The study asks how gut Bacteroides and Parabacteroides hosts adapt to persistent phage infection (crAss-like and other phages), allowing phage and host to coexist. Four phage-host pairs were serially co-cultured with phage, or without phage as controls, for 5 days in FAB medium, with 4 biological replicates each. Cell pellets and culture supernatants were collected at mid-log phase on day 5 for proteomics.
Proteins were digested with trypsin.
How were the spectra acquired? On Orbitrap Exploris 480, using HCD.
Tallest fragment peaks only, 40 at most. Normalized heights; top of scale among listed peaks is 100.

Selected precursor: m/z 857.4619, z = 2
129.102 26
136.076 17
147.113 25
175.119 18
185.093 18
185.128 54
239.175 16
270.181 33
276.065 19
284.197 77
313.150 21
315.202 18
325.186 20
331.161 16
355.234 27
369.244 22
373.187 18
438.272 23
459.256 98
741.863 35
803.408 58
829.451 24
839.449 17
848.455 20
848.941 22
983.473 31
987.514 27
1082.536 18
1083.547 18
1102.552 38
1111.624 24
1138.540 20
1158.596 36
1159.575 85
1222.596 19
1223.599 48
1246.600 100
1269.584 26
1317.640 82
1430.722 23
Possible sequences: {"IAVLASGN[Deamidated]GTNAENIIR": "firm, 98%"}
Formula: C72H124N22O26
Theoretical neutral mass: 1712.9057 Da
Cleavages seen: 9 of 16
From protein: Phosphoribosylglycinamide formyltransferase (purN, A0A3E4IPN5)
Taxon: Bacteroides intestinalis
Measured neutral mass: 1712.909 Da
Residues whose order the peaks leave open: I1-A2, G9-T10, N11-I16
Labelled peaks: 175.119 -> y1 | 185.128 -> b2 | 284.197 -> b3 | 355.234 -> AVLA internal | 829.451 -> y7 | 848.455 -> precursor-H2O++ | 848.941 -> precursor-NH3++ | 987.514 -> y9 | 1102.552 -> y10 | 1159.575 -> y11 | 1246.600 -> y12 | 1317.640 -> y13 | 1430.722 -> y14